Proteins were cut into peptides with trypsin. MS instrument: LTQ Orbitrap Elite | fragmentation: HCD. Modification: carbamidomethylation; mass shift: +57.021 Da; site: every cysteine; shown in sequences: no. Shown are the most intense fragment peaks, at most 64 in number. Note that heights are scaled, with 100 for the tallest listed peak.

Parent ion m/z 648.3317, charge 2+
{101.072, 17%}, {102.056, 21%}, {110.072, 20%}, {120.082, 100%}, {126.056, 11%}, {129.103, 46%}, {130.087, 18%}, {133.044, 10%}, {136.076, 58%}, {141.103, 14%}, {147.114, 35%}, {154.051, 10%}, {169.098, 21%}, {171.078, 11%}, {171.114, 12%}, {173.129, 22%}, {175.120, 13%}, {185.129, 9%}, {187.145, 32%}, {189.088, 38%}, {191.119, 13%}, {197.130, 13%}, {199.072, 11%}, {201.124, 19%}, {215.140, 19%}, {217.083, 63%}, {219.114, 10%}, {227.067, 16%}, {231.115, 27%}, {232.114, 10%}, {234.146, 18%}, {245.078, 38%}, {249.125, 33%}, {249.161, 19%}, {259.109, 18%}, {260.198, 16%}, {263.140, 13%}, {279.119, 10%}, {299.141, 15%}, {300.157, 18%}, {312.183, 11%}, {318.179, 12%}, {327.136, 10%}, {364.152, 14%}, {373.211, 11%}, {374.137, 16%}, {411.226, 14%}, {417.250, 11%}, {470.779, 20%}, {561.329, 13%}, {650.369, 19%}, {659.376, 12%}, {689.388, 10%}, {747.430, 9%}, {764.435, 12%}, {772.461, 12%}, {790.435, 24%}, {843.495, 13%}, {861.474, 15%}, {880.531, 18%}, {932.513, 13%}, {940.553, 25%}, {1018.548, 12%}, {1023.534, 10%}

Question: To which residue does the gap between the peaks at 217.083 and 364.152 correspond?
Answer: The two peaks differ by 147.069; this matches phenylalanine (F), residue mass 147.068.

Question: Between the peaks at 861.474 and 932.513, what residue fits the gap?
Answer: The gap amounts to 71.039; the matching residue is alanine (A) at residue mass 71.037.

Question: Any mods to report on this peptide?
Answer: The answer is no.

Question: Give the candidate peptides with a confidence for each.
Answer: SEFANTLDALSK, 0.99

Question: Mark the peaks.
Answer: immonium E at 102.056; immonium F at 120.082; y1-H2O at 129.103; y1-NH3 at 130.087; y1 at 147.114; a2 at 189.088; b2-H2O at 199.072; b2 at 217.083; y2 at 234.146; internal-LDA at 300.157; b3 at 364.152; y7 at 747.430; y8 at 861.474; y9 at 932.513